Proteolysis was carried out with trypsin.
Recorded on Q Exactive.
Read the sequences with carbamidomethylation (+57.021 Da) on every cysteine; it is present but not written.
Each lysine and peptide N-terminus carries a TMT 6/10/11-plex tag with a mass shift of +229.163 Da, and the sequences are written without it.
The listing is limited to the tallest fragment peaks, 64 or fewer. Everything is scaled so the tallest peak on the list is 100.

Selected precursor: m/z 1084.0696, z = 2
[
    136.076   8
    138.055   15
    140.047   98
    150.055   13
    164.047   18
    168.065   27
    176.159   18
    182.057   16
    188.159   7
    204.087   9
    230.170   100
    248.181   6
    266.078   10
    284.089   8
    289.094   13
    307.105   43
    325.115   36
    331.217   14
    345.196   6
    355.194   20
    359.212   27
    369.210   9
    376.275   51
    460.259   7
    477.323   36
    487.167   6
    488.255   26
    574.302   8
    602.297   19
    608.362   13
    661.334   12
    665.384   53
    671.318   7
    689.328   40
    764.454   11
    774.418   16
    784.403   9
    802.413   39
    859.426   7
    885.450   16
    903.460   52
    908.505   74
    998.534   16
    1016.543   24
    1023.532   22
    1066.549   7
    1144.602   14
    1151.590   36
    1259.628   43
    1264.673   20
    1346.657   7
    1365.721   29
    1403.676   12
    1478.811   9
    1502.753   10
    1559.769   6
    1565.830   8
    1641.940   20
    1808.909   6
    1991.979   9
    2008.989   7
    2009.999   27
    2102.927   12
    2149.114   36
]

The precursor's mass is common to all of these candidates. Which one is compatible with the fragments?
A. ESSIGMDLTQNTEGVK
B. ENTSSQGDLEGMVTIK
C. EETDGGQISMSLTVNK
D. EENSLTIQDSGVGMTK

The answer is D. The matched b and y ions number 3 for A, 5 for B, 4 for C and 26 for D.

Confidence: 99%
Fragment ions: [(376.275, "y1"), (477.323, "y2"), (608.362, "y3"), (665.384, "y4"), (764.454, "y5"), (908.505, "y7"), (1023.532, "y8"), (1151.590, "y9"), (1264.673, "y10"), (1365.721, "y11"), (1478.811, "y12"), (1565.830, "y13"), (1808.909, "y15"), (359.212, "b1"), (488.255, "b2"), (602.297, "b3"), (689.328, "b4"), (802.413, "b5"), (903.460, "b6"), (1016.543, "b7"), (1144.602, "b8"), (1259.628, "b9"), (1346.657, "b10"), (1403.676, "b11"), (1502.753, "b12"), (1559.769, "b13"), (774.418, "y13-H2O^2"), (671.318, "b4-H2O"), (784.403, "b5-H2O"), (885.450, "b6-H2O"), (998.534, "b7-H2O"), (331.217, "a1"), (460.259, "a2"), (574.302, "a3"), (661.334, "a4"), (230.170, "whole tag")]